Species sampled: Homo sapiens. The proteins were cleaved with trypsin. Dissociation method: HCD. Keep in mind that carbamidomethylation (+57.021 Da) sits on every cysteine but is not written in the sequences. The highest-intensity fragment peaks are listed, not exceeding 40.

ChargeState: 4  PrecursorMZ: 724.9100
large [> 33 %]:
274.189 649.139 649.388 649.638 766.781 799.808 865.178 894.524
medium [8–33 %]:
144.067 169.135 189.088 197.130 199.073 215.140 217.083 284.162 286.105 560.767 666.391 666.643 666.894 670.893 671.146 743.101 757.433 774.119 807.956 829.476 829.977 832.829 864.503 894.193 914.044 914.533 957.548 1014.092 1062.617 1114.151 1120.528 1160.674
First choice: DTSPVVASLLQKVSYKAKRWIHDVR (highly likely)
Molecular formula: C131H214N38O36
Mass error: +0.9 ppm
Observed mass: 2895.611 Da
Labelled peaks:
m/z 274.189: y2
m/z 649.388: y22^4+ 13C
m/z 865.178: y22^3+
m/z 799.808: y20^3+
m/z 894.524: y23^3+ 13C
m/z 649.638: y22^4+ 13C2
m/z 649.139: y22^4+
m/z 766.781: y19^3+
m/z 286.105: b3-18
m/z 199.073: b2-18
m/z 671.146: y23^4+ 13C
m/z 189.088: a2
m/z 894.193: y23^3+
m/z 217.083: b2
m/z 169.135: internal PV-28
m/z 670.893: y23^4+
m/z 1014.092: y16^2+
m/z 197.130: internal PV
m/z 832.829: y21^3+
m/z 743.101: y18^3+
m/z 1114.151: y18^2+
m/z 829.977: y13^2+ 13C
m/z 957.548: y15^2+
m/z 284.162: internal SPV
m/z 829.476: y13^2+